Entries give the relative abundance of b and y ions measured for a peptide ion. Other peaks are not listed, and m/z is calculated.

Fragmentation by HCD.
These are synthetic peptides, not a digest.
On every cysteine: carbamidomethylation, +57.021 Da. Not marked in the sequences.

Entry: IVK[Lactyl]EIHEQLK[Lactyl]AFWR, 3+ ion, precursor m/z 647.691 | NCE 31
175.1190: 28 "y1",
213.1598: 29 "b2",
254.6370: 1 "y3++",
328.2049: 8 "b5++",
361.1983: 8 "y2",
390.2136: 1 "y5++",
396.7343: 1 "b6++",
413.2758: 12 "b3",
508.2667: 18 "y3",
525.2849: 3 "b8++",
542.3184: 6 "b4",
579.3038: 27 "y4",
643.8356: 30 "y9++",
655.4025: 3 "b5",
681.8850: 1 "b10++",
700.3777: 14 "y10++",
764.8990: 10 "y11++",
779.4199: 27 "y5",
790.9377: 1 "b12++",
792.4614: 1 "b6",
864.9570: 100 "y12++",
892.5040: 13 "y6",
914.4912: 27 "y13++",
921.5040: 1 "b7",
1020.5625: 15 "y7",
1149.6051: 25 "y8",
1162.6466: 1 "b9",
1286.6641: 12 "y9",
1399.7480: 1 "y10",
1528.7906: 1 "y11"

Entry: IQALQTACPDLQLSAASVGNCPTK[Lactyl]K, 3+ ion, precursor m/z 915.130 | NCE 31
147.1128: 70 "y1",
242.1499: 77 "b2",
313.1870: 79 "b3",
347.2289: 22 "y2",
426.2711: 26 "b4",
438.7158: 10 "y7++",
448.2766: 2 "y3",
545.3293: 100 "y4",
554.3297: 18 "b5",
655.3774: 22 "b6",
705.3600: 7 "y5",
726.4145: 35 "b7",
876.4244: 23 "y7",
1009.4877: 3 "y18++",
1062.5248: 3 "y9",
1204.5990: 3 "y11",
1211.6089: 4 "b11",
1251.6200: 16 "y23++",
1681.8578: 6 "b16",
1924.9797: 4 "b19"

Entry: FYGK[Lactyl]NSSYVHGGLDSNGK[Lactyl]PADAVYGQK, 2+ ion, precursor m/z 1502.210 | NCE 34
332.1928: 58 "y3",
495.2562: 100 "y4",
594.3246: 29 "y5",
665.3617: 52 "y6",
948.4785: 86 "y9"

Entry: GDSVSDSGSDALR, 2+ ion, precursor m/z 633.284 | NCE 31
173.0557: 36 "b2",
175.1190: 52 "y1",
260.0877: 72 "b3",
288.2030: 7 "y2",
353.1799: 1 "y7++",
359.1561: 11 "b4",
359.2401: 29 "y3",
446.1881: 4 "b5",
454.2094: 2 "y9++",
474.2671: 5 "y4",
503.7436: 2 "y10++",
561.2151: 2 "b6",
561.2991: 13 "y5",
618.3206: 34 "y6",
648.2471: 3 "b7",
705.3526: 53 "y7",
792.3006: 1 "b9",
820.3795: 30 "y8",
907.4116: 100 "y9",
1006.4800: 5 "y10",
1091.4487: 1 "b12",
1093.5120: 1 "y11"

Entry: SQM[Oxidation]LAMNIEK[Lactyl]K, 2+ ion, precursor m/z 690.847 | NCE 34
147.1128: 76 "y1",
216.0979: 100 "b2",
347.2289: 77 "y2",
363.1333: 48 "b3",
476.2715: 29 "y3",
547.2545: 10 "b5",
703.3985: 31 "y5",
834.4390: 32 "y6",
905.4761: 43 "y7"

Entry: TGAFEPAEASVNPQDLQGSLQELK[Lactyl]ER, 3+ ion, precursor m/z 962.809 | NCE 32
175.1190: 15 "y1",
230.1135: 5 "b3",
304.1616: 11 "y2",
377.1819: 2 "b4",
504.2776: 8 "y3",
506.2245: 7 "b5",
566.3038: 1 "y9++",
617.3617: 6 "y4",
746.4043: 7 "y5",
874.4629: 7 "y6",
961.4261: 2 "b10",
963.5000: 100 "y16++",
987.5469: 4 "y7",
1074.5790: 4 "y8",
1131.6005: 10 "y9",
1259.6591: 1 "y10",
1364.6748: 1 "y24++",
1372.7430: 1 "y11",
1487.7700: 3 "y12",
1712.8813: 1 "y14"

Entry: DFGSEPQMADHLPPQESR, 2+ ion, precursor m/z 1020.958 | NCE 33
175.1190: 15 "y1",
262.1510: 11 "y2",
616.3049: 15 "y5",
713.3577: 100 "y6",
826.4418: 8 "y7",
963.5007: 19 "y8",
1078.5276: 6 "y9",
1149.5647: 7 "y10",
1215.4735: 11 "b11",
1280.6052: 7 "y11",
1328.5576: 10 "b12",
1505.7166: 12 "y13"

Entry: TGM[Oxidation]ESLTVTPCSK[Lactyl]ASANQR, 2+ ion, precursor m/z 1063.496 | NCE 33
175.1190: 71 "y1",
306.1118: 48 "b3",
417.2205: 37 "y3",
435.1544: 88 "b4",
488.2576: 48 "y4",
522.1865: 46 "b5",
575.2896: 100 "y5",
635.2705: 40 "b6",
646.3267: 92 "y6",
846.4428: 43 "y7",
933.4749: 62 "y8"

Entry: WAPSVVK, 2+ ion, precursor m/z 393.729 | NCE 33
147.1128: 46 "y1",
246.1812: 54 "y2",
258.1237: 15 "b2",
265.1708: 19 "y5++",
345.2496: 18 "y3",
432.2816: 36 "y4",
529.3344: 100 "y5",
600.3715: 47 "y6"